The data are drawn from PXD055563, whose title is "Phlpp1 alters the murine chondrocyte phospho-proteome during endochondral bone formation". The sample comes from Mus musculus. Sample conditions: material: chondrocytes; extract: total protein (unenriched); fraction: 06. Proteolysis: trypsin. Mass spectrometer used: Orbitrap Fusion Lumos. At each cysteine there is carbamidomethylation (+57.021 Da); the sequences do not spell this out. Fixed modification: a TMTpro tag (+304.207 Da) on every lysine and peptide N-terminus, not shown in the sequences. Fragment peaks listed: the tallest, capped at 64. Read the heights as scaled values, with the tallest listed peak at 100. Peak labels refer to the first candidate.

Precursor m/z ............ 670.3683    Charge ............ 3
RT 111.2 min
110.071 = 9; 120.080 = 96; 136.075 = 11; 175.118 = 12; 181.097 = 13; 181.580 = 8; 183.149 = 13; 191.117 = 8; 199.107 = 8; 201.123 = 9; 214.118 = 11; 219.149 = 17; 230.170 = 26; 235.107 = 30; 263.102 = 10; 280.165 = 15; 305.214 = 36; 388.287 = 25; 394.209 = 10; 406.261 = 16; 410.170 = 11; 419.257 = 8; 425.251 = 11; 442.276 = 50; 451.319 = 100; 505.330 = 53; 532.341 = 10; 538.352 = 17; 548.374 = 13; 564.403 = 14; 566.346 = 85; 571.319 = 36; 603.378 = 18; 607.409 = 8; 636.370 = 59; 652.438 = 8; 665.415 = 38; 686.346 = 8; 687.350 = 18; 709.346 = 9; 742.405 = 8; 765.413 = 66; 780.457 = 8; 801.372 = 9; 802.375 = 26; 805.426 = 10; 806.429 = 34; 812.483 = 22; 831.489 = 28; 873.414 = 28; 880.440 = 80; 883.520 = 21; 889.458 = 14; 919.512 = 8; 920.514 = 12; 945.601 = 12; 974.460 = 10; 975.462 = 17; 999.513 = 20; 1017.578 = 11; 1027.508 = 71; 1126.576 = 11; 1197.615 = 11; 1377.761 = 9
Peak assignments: 451.319 is y1 +K, 566.346 is y2 +D, 665.415 is y3 +V, 812.483 is y4 +F, 883.520 is y5 +A, 406.261 is b1 +T, 505.330 is b2 +V, 636.370 is b3 +M, 765.413 is b4 +E, 880.440 is b5 +N(deam), 1027.508 is b6 +F, 1126.576 is b7 +V, 1197.615 is b8 +A, 999.513 is a6, 235.107 is internal N(deam)F-28, 263.102 is internal N(deam)F, 120.080 is immonium F, 305.214 is tag ion
Peptide: TVMEN(deam)FVAFVDK
Match confidence: 99%
PTMs: deamidation on N5; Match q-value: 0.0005; Protein's organism: Bos taurus; Observed mass: 2008.083 Da